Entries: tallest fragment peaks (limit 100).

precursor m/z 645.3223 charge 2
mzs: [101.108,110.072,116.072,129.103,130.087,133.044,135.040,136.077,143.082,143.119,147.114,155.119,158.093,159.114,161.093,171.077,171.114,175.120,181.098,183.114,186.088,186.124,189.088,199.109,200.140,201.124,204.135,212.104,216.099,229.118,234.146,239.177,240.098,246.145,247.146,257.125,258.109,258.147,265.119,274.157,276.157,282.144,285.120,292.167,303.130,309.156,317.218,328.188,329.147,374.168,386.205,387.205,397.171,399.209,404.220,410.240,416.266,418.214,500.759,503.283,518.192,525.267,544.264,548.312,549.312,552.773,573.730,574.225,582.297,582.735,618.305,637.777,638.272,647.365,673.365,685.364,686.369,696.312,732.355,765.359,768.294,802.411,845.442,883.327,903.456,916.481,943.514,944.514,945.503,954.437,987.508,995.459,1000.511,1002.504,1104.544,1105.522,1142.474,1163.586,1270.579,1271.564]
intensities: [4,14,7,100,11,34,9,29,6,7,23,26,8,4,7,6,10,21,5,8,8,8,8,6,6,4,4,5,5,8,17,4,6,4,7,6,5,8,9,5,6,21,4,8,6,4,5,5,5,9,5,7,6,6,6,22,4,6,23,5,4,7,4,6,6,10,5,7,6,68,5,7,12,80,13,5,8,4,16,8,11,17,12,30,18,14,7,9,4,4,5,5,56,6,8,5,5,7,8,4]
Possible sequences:
* STNAAINDVQEK [good, 90%]
Modified residues: none
Formula: C52H88N16O22
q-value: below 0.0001
Taxon: Candida albicans
Observed mass: 1288.630 Da
Ions assigned: imm. K 101.108; y1-H2O 129.103; y1-NH3 130.087; y1 147.114; a2 161.093; b2-H2O 171.077; b2 189.088; y2-H2O 258.147; y2 276.157; b3-H2O 285.120; b3 303.130; b4 374.168; y3-H2O 386.205; y3 404.220; y4 503.283; y5 618.305; y6 732.355; y7 845.442; y8 916.481; y9 987.508

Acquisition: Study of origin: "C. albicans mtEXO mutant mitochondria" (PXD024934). The analysed material came from Candida albicans. Recorded for this sample: material: isolated mitochondria; extract: FASP trypsin digest. Enzymatic digestion was performed using trypsin. Spectra were recorded on LTQ Orbitrap Elite using HCD fragmentation.